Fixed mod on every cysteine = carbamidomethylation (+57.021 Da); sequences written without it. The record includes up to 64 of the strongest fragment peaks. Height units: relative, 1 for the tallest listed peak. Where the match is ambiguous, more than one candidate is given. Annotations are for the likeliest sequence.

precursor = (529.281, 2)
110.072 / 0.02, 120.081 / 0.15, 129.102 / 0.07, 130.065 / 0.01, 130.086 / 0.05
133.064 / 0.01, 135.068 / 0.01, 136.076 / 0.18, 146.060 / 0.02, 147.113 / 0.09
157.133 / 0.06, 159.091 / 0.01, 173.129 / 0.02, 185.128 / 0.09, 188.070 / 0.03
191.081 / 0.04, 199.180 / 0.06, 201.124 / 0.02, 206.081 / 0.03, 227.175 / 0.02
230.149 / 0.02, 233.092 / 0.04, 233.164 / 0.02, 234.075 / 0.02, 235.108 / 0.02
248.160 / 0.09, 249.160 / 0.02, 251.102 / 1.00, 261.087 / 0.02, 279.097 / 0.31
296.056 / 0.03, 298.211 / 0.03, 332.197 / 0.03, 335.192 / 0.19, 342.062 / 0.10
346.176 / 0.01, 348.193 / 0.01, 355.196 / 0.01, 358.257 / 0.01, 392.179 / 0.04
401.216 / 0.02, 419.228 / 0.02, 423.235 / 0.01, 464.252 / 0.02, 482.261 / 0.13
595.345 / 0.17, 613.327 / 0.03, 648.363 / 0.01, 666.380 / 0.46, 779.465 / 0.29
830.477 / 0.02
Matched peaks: 147.11 -> y1, 248.16 -> y2, 335.19 -> y3, 482.26 -> y4, 595.35 -> y5, 666.38 -> y6, 779.47 -> y7, 279.10 -> b2, 392.18 -> b3, 129.10 -> y1-H2O, 130.09 -> y1-NH3, 230.15 -> y2-H2O, 464.25 -> y4-H2O, 261.09 -> b2-H2O, 251.10 -> a2, 157.13 -> internal IA-CO, 185.13 -> internal IA, 235.11 -> internal FS, 298.21 -> internal IAL, 332.20 -> internal ALF, 348.19 -> internal YIA, 419.23 -> internal ALFS, 120.08 -> imm F, 136.08 -> imm Y
ID: DYIALFSTK (prob. 0.99)
Chemical formula: C50H76N10O15
Monoisotopic mass: 1056.5492 Da
Intensity explained: 84%
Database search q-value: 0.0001
Protein: LIM domain-binding protein 3a isoform 2 (ldb3a, A0AB13ABV2)
Location: 582-590
Protein's organism: Danio rerio
Observed mass: 1056.547 Da
Residues whose order the peaks leave open: D1-Y2

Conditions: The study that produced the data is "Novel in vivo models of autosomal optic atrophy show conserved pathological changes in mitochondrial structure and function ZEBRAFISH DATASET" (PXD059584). The analysed material came from Danio rerio. Recorded for this sample: material: larval heads. The protein sample was treated with trypsin for digestion. The instrument was Q Exactive. Fragments with a clear isotope pattern were recalculated as singly charged ions.